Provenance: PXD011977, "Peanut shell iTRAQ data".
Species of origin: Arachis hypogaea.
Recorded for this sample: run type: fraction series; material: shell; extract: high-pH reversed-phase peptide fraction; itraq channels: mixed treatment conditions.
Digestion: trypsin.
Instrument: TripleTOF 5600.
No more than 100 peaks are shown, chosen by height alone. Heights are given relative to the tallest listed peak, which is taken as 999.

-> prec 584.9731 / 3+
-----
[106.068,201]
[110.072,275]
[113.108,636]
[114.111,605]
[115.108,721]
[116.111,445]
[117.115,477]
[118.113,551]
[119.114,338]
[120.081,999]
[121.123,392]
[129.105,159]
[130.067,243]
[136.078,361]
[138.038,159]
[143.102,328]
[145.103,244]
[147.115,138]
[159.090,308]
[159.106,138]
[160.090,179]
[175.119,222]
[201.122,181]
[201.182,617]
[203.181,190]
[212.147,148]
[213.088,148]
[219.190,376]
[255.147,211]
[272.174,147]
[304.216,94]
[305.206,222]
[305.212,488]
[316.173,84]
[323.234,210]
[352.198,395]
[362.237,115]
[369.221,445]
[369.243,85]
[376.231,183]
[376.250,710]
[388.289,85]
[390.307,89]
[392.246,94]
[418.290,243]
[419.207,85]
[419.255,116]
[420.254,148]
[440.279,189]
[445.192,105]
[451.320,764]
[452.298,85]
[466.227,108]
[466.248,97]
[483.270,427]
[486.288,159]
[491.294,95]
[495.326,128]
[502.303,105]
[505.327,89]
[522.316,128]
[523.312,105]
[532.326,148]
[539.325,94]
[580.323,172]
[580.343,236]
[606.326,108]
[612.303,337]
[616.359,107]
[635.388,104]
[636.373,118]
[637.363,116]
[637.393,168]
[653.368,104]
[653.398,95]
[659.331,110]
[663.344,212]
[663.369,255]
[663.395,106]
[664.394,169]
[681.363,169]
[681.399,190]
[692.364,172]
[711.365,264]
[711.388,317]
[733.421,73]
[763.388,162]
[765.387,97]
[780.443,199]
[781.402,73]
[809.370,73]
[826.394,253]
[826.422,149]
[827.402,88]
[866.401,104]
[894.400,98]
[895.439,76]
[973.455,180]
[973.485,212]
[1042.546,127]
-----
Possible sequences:
1. [iTRAQ8plex]-AFGTVFDVENPPR, probability 99%
Precursor mass error: -10.0 ppm
Backbone bonds with an ion: 12 of 12
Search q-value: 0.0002
Organism: Arachis hypogaea
Observed mass: 1751.897 Da
Order not fixed by the main ion series: none
Marked peaks: 113.108 reporter; 114.111 reporter; 115.108 reporter; 116.111 reporter; 117.115 reporter; 118.113 reporter; 119.114 reporter; 121.123 reporter; 175.119 y_1; 255.147 y_2-17; 272.174 y_2; 305.212 whole tag; 352.198 y_3-17; 369.221 y_3; 376.250 b_1; 466.248 y_4-17; 483.270 y_4; 495.326 a_2; 523.312 b_2; 580.343 b_3; 612.303 y_5; 663.369 b_4-18; 681.399 b_4; 711.388 y_6; 780.443 b_5; 809.370 y_7-17; 826.394 y_7; 827.402 y_7 iso1; 973.485 y_8; 1042.546 b_7